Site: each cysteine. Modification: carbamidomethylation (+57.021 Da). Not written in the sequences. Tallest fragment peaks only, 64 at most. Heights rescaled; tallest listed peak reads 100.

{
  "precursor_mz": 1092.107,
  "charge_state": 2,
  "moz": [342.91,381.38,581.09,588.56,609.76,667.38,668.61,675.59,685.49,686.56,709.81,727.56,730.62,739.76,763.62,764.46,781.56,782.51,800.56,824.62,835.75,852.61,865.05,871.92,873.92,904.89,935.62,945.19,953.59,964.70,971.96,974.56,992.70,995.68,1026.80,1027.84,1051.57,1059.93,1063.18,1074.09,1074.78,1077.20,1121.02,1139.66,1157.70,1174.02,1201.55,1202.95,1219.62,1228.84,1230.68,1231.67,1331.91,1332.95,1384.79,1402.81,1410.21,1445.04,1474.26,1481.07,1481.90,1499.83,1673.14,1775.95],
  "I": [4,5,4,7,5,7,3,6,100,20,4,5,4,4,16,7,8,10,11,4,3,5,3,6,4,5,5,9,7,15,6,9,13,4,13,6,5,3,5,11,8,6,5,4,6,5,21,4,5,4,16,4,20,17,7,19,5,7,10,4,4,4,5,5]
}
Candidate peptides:
#1 [Acetyl]-LLLEAQAATGFLLDPVKGER 0.65
Measured neutral mass: 2182.199 Da
Fragment matches: 588.56 [y5], 685.49 [y6 +P], 800.56 [y7 +D], 1026.80 [y9 +LL], 1230.68 [y11 +GF], 1331.91 [y12 +T], 1402.81 [y13 +A], 1673.14 [y16 +AQA], 781.56 [b7], 852.61 [b8 +A], 953.59 [b9 +T], 1157.70 [b11 +GF], 667.38 [y6-H2O], 782.51 [y7-H2O], 1384.79 [y13-H2O], 763.62 [b7-H2O], 835.75 [b8-NH3], 935.62 [b9-H2O], 992.70 [b10-H2O], 1139.66 [b11-H2O], 1481.07 [b14-H2O], 824.62 [a8], 686.56 [y6 M+1], 1027.84 [y9 M+1], 1231.67 [y11 M+1], 1332.95 [y12 M+1]

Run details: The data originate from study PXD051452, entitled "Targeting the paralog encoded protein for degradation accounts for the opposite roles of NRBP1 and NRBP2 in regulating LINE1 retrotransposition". Source species: Homo sapiens. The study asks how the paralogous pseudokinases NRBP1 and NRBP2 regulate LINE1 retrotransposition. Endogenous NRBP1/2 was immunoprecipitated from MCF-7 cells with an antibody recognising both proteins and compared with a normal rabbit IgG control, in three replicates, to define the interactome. Recorded for this sample: strain: MCF-7; material: cells; extract: immunoprecipitate, in-gel trypsin digest. Proteins were proteolysed with trypsin. The fragment scans are low resolution (about ±0.5 m/z).